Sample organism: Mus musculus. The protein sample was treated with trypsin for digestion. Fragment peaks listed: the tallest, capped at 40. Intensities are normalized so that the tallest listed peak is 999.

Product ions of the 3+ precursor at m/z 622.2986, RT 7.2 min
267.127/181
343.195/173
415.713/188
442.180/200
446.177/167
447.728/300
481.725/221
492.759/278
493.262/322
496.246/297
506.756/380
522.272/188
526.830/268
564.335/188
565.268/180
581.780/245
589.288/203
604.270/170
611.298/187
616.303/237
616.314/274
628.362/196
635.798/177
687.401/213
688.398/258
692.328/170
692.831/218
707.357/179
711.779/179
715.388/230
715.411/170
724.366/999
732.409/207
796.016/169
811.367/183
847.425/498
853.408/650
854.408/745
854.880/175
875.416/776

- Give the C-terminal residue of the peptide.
  R, arginine.

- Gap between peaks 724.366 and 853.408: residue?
  gap=129.042; residue=glutamate (E); residue mass=129.043

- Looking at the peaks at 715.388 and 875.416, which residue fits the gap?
  The difference is 160.028, which corresponds to cysteine (C) with carbamidomethylation, residue mass 160.031.

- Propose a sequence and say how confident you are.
  RPLGFGSC[Carbamidomethyl]HEELYSGR
Probability: 0.99
Alternative assignments: none found

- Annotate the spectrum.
  m/z 616.303: parent-H2O+++
m/z 628.362: b6
m/z 635.798: b11++
m/z 692.328: b12++
m/z 692.831: b12++ 13C
m/z 715.388: b7
m/z 724.366: y6
m/z 847.425: a8
m/z 853.408: y7
m/z 854.880: y15++
m/z 875.416: b8

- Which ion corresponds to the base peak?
  It is y6 at m/z 724.366: the last 6 residues (ELYSGR), charge 1+.

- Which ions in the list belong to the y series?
  y6, y7 and y15.

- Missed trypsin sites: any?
  Zero missed sites.

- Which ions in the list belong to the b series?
  b6, b7, b8, b11 and b12.